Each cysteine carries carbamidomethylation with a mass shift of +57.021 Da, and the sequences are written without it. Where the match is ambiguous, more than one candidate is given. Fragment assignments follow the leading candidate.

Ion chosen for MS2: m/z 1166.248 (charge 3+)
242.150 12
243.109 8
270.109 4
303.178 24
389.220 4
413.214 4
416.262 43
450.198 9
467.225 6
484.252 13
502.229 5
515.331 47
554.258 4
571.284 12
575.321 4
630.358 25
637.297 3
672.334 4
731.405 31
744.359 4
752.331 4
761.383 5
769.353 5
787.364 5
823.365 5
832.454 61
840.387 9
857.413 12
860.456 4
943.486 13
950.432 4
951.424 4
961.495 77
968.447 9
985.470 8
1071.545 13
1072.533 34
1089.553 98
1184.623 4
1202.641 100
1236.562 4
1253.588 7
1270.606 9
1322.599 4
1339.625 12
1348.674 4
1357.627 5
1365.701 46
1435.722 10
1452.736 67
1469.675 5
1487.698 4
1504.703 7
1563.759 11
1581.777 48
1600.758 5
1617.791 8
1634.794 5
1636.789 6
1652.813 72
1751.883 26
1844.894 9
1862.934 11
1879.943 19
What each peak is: [(303.18, "y(2)"), (416.26, "y(3)"), (515.33, "y(4)"), (630.36, "y(5)"), (731.41, "y(6)"), (832.45, "y(7)"), (961.50, "y(8)"), (1089.55, "y(9)"), (1202.64, "y(10)"), (1365.70, "y(11)"), (1452.74, "y(12)"), (1581.78, "y(13)"), (1652.81, "y(14)"), (1751.88, "y(15)"), (1879.94, "y(16)"), (413.21, "b(4)"), (484.25, "b(5)"), (571.28, "b(6)"), (672.33, "b(7)"), (857.41, "b(9)"), (985.47, "b(10)"), (1270.61, "b(13)"), (1357.63, "b(14)"), (1504.70, "b(15)"), (1617.79, "b(16)"), (943.49, "y(8)-H2O"), (1071.55, "y(9)-H2O"), (1072.53, "y(9)-NH3"), (1184.62, "y(10)-H2O"), (1348.67, "y(11)-NH3"), (1563.76, "y(13)-H2O"), (1634.79, "y(14)-H2O"), (467.23, "b(5)-NH3"), (554.26, "b(6)-NH3"), (769.35, "b(8)-NH3"), (840.39, "b(9)-NH3"), (968.45, "b(10)-NH3"), (1253.59, "b(13)-NH3"), (1339.63, "b(14)-H2O"), (1600.76, "b(16)-NH3"), (242.15, "IQ internal"), (243.11, "NQ internal"), (389.22, "FIQ internal")]
Interpretation: GLNQASTNAQN(+0.98)GISFIQVAESYLQETTDVIQR - 0.95
PTMs: deamidation on N11 | Chemical formula: C149H238N42O55 | Calculated mass: 3495.7118 Da | Bond coverage: 24 of 31 | Protein: Flagellar filament 33 kDa core protein (P21989) | Position in protein: 58-89

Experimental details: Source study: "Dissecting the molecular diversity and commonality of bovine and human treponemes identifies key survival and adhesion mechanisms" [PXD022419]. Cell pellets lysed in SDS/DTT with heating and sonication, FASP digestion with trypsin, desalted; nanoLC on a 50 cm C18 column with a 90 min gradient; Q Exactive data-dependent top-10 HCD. The protease here was trypsin. Acquisition instrument: Q Exactive.